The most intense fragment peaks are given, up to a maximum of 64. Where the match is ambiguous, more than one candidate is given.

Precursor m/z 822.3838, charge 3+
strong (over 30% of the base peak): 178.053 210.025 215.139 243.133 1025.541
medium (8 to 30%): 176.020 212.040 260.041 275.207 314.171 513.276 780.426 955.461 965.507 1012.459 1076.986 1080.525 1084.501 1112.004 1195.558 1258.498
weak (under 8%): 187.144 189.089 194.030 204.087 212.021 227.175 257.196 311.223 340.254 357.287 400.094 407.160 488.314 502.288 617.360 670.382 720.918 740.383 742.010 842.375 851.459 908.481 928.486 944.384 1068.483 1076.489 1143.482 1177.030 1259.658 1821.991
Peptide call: LEAQGGRGGEEWDDGGAYENVKK
P(correct): 99%
PTMs: none; Elemental formula: C104H157N31O39; Mass error: +1.7 ppm; Matched intensity: 39%; Observed mass: 2464.130 Da
Fragment ions: 215.14 (a2); 243.13 (b2); 257.20 (y2-H2O); 275.21 (y2); 314.17 (b3); 488.31 (y4); 617.36 (y5); 780.43 (y6); 851.46 (y7); 908.48 (y8); 955.46 (b10); 965.51 (y9); 1012.46 (y19²⁺); 1076.49 (y20²⁺); 1080.53 (y10); 1084.50 (b11); 1112.00 (y21²⁺); 1195.56 (y11)

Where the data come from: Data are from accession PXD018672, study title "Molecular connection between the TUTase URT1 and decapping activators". The sample was obtained from Arabidopsis thaliana. Digestion protease: trypsin.